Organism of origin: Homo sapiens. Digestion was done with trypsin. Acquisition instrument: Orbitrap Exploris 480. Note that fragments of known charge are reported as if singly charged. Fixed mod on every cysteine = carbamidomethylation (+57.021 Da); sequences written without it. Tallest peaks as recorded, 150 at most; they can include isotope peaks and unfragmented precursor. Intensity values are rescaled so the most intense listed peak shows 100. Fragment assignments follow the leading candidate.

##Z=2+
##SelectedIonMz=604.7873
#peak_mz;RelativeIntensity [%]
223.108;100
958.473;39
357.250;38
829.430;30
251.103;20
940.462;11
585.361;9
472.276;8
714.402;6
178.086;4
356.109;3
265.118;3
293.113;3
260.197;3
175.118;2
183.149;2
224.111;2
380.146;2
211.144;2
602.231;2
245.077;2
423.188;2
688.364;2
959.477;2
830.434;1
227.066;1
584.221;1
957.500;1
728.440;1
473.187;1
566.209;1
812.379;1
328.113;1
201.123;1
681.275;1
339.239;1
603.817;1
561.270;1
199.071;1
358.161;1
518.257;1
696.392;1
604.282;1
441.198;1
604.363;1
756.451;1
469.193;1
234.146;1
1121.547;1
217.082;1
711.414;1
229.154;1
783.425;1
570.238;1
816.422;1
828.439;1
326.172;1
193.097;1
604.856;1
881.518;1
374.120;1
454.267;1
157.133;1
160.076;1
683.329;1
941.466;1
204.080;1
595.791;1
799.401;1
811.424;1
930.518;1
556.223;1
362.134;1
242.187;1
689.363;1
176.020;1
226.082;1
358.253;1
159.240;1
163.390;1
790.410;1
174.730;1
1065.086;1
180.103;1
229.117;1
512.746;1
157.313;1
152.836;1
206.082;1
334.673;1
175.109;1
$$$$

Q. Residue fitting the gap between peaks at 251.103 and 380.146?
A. gap=129.043; residue=glutamate (E); residue mass=129.043

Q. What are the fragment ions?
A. 260.197 [y2]; 357.250 [y3]; 472.276 [y4]; 585.361 [y5]; 714.402 [y6]; 829.430 [y7]; 958.473 [y8]; 561.270 [y9++]; 251.103 [b2]; 380.146 [b3]; 242.187 [y2-H2O]; 339.239 [y3-H2O]; 454.267 [y4-H2O]; 696.392 [y6-H2O]; 811.424 [y7-H2O]; 940.462 [y8-H2O]; 362.134 [b3-H2O]; 223.108 [a2]; 183.149 [PL-CO internal]; 201.123 [LD-CO internal]; 211.144 [PL internal]; 217.082 [EN(+0.98)-CO internal]; 227.066 [EN(+0.98)-H2O internal]; 229.117 [LD internal]; 245.077 [EN(+0.98) internal]; 265.118 [YE-CO internal]; 293.113 [YE internal]; 326.172 [LDP internal]; 356.109 [EN(+0.98)E-H2O internal]; 358.161 [N(+0.98)EL internal]; 374.120 [EN(+0.98)E internal]; 473.187 [N(+0.98)ELD internal]; 224.111 [a2 13C]; 358.253 [y3 13C]; 830.434 [y7 13C]; 941.466 [y8-H2O 13C]; 959.477 [y8 13C]

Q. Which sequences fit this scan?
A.
1. SYEN(+0.98)ELDPLK (confidence 99%)

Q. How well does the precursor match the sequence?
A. The calculated m/z equals 604.7877; accordingly, the error equals -0.7 ppm.

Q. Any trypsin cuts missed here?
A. No missed cleavages.